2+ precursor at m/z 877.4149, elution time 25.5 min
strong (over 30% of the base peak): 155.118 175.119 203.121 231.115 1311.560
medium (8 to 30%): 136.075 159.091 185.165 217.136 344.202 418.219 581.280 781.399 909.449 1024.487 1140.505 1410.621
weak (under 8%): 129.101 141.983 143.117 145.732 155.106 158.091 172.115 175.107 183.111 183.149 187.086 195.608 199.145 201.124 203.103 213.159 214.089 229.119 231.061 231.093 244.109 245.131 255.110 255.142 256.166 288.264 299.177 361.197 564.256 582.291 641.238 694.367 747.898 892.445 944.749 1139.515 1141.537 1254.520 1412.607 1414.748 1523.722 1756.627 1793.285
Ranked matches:
1. VMIVGDDDQSIYGWR, probability 99%
PTMs: none
Molecular formula: C77H116N20O25S
Matched intensity: 78%
Bond coverage: 13 of 14
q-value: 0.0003
Measured neutral mass: 1752.815 Da
Order not fixed by the main ion series: V1-M2
Fragment assignments:
m/z 136.08: Y immonium
m/z 158.09: y_1-NH3
m/z 159.09: W immonium
m/z 175.12: y_1
m/z 183.11: int SI-H2O
m/z 185.17: int IV-CO
m/z 201.12: int SI
m/z 203.12: a_2
m/z 213.16: int IV
m/z 217.14: int MI-CO
m/z 231.06: int DD
m/z 231.12: b_2
m/z 244.11: int GW
m/z 245.13: int MI
m/z 344.20: b_3
m/z 361.20: y_2
m/z 418.22: y_3
m/z 564.26: y_4-NH3
m/z 581.28: y_4
m/z 694.37: y_5
m/z 781.40: y_6
m/z 892.45: y_7-NH3
m/z 909.45: y_7
m/z 1024.49: y_8
m/z 1139.52: y_9
m/z 1254.52: y_10
m/z 1311.56: y_11
m/z 1410.62: y_12
m/z 1523.72: y_13

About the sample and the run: Digested with trypsin. Which fragmentation method? HCD.